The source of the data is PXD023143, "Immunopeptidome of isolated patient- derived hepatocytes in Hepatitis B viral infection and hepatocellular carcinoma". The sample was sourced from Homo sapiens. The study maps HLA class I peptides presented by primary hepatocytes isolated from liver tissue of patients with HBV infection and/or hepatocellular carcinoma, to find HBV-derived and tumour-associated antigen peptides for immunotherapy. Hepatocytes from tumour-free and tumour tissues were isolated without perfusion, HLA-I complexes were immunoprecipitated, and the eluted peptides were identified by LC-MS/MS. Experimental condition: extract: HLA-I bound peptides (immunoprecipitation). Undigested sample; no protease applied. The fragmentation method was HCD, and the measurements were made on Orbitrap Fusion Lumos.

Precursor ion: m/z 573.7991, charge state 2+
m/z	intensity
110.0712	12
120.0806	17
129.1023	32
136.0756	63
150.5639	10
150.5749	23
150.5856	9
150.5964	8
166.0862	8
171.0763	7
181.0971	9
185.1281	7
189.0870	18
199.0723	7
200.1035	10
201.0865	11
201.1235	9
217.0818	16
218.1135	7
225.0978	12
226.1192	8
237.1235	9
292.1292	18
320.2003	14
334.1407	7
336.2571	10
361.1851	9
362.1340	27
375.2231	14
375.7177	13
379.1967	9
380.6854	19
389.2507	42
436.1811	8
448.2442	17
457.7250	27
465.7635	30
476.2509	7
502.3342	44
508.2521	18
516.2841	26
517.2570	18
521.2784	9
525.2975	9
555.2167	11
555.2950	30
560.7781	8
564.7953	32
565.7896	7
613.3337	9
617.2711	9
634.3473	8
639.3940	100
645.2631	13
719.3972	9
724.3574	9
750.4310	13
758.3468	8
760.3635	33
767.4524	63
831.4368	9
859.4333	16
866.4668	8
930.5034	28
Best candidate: DTYQHLRTI - 99%
Modifications: none
Chemical formula: C50H79N15O16
Calculated mass: 1145.5829 Da
Matched intensity: 55%
Observed mass: 1145.584 Da
Marked peaks:
mz,ion
110.0712,imm H
136.0756,imm Y
189.0870,a2
199.0723,b2-H2O
217.0818,b2
292.1292,int YQ
320.2003,y5++
362.1340,b3-H2O
375.2231,y6-H2O++
375.7177,y6-NH3++
389.2507,y3
457.7250,b7++
465.7635,y7++
502.3342,y4
508.2521,b8++
516.2841,y8++
564.7953,p-H2O++
617.2711,a5
639.3940,y5
645.2631,b5
750.4310,y6-NH3
758.3468,b6
767.4524,y6